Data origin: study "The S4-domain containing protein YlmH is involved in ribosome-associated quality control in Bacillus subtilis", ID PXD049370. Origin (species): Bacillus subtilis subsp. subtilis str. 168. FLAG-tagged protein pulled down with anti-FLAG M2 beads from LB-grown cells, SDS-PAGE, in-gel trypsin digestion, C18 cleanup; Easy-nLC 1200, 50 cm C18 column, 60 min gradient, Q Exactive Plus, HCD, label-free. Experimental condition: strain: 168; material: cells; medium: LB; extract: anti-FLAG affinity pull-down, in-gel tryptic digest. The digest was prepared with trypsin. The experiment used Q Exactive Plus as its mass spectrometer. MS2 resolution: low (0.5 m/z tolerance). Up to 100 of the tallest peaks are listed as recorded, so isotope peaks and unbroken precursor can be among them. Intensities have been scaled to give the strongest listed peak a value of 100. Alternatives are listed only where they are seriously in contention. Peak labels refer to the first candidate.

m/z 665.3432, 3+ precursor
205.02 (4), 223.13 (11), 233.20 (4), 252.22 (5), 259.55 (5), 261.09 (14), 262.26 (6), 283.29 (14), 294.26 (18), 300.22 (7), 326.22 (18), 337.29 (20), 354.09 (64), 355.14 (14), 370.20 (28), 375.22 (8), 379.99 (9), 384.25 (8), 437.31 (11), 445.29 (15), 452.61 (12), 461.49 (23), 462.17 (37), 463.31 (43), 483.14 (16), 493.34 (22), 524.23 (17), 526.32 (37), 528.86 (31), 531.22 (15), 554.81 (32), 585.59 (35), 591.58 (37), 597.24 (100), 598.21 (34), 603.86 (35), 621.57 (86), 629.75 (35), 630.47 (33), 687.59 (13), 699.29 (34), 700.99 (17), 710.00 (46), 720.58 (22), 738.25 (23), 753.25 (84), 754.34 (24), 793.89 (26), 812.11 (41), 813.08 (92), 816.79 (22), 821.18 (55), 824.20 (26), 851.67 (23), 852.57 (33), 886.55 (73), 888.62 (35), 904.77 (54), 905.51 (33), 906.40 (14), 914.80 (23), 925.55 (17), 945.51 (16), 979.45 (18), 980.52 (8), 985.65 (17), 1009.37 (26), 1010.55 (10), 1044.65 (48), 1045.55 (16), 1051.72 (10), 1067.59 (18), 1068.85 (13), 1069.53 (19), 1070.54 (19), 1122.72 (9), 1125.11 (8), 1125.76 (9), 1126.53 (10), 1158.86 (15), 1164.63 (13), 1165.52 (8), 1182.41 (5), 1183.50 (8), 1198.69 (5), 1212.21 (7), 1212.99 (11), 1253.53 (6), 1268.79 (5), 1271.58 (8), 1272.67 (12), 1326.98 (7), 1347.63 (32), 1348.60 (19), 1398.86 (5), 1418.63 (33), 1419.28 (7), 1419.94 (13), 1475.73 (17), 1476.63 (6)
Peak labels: 223.13 y2 +GF, 370.20 y3 +M[Oxidation], 483.14 y4 +I, 597.24 y5 +N, 753.25 y7 +GV, 824.20 y8 +A, 1009.37 y10 +GQ, 1347.63 y14, 354.09 b4, 985.65 b11, 493.34 b11^2, 585.59 b13^2 +GQ, 621.57 b14^2 +A, 699.29 b16^2 +GV, 813.08 b18^2 +NI, 886.55 b19^2 +M[Oxidation], 914.80 b20^2 +G, 205.02 y2-H2O, 531.22 b6-NH3, 355.14 b4+i, 598.21 y5+i, 754.34 y7+i, 1010.55 y10+i, 1348.60 y14+i
Top hit: ANPAPPVGPALGQAGVNIM[Oxidation]GF
Assignment confidence: 0.99
Formula: C89H140N24O26S | Explained intensity: 38% | Cleavages seen: 10 of 20 | Cleavage: one end was not made by the enzyme